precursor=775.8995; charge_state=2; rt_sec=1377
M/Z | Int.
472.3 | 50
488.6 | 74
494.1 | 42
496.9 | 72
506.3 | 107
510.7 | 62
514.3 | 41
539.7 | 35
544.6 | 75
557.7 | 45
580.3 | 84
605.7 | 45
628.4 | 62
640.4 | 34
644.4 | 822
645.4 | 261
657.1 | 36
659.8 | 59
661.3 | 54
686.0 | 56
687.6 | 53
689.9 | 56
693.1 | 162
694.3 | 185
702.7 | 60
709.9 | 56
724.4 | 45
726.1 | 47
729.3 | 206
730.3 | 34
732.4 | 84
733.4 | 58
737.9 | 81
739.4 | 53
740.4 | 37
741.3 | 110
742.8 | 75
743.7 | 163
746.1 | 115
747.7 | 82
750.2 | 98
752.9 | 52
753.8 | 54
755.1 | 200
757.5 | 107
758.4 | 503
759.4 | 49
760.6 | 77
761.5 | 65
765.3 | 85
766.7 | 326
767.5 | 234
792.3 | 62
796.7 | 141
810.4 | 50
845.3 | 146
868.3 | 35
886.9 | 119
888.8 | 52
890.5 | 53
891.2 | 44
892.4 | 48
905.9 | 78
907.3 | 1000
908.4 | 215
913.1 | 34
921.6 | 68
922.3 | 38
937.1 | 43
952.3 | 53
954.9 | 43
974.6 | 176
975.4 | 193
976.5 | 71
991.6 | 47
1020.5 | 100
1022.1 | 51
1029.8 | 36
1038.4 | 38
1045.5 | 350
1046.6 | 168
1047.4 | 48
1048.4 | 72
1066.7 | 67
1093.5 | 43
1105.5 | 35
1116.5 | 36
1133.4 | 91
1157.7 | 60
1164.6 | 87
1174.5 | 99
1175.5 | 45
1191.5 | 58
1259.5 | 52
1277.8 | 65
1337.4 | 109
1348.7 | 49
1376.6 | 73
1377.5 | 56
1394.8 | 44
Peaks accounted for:
b4: 506.3
y6: 644.4
y6 isotope: 645.4
y13²⁺: 747.7
p-H2O²⁺: 766.7
b7: 792.3
b8: 907.3
b8 isotope: 908.4
y9: 974.6
b9: 1020.5
y10: 1045.5
y10 isotope: 1046.6
b10-NH3: 1116.5
b10: 1133.4
y11: 1174.5
y11 isotope: 1175.5
b12-H2O: 1259.5
y12: 1337.4
b13: 1376.6
b13 isotope: 1377.5
Assignment: GRYEASQDLLGSVR
Match confidence: confident
PTMs: none
Share of listed intensity explained: 40%
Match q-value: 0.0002
Source protein: Ciliary rootlet coiled-coil, rootletin (Crocc, A0A8I5ZN13)
Residues: 542-555
Organism: Rattus norvegicus
Measured neutral mass: 1549.784 Da

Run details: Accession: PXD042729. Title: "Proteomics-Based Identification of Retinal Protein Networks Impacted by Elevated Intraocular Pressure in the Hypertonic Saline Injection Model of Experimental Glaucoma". The sample derives from Rattus norvegicus. Recorded for this sample: strain: Brown Norway; material: retina; health: ocular hypertension; treatment: hypertonic saline episcleral vein injection; time: 3 weeks after ocular hypertension. Cleaved with trypsin. MS used: LTQ Orbitrap Velos. Fragments were measured at unit resolution, so match them within 0.5 m/z.